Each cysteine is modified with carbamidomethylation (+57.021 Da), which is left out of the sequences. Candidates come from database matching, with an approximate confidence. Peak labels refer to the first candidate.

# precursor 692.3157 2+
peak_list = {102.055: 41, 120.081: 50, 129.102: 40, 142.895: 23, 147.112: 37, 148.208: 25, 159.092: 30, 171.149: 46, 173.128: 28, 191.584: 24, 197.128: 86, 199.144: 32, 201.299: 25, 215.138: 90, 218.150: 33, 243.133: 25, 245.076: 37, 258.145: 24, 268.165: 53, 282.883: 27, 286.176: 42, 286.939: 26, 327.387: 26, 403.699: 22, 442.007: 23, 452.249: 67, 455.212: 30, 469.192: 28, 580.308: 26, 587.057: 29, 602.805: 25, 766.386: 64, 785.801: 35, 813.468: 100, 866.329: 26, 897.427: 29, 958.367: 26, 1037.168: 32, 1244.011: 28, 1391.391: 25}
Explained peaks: 147.112 = y1 +K, 218.150 = y2 +A, 452.249 = y4 +SF, 580.308 = y5 +Q, 766.386 = y6 +W, 897.427 = y7 +M, 243.133 = b2 +EL, 129.102 = y1-18, 469.192 = b4-18, 102.055 = a1, 215.138 = a2, 120.081 = imm F, 159.092 = imm W
Proposed peptide: ELEDMWQSFAK (99%)
Mods: none; Molecular formula: C62H90N14O20S; Monoisotopic mass: 1382.6177 Da; Precursor mass error: -0.6 ppm; Share of listed intensity explained: 38%; Bonds covered: 7 of 10; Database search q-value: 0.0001; Measured neutral mass: 1382.617 Da; Order taken from the database: E1-L2, E3-D4, S8-F9

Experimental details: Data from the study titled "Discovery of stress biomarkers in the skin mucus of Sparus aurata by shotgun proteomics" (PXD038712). The sample comes from Sparus aurata. Sample conditions: material: skin mucus; treatment: hypoxia. Cleaved with trypsin. The instrument used was Q Exactive.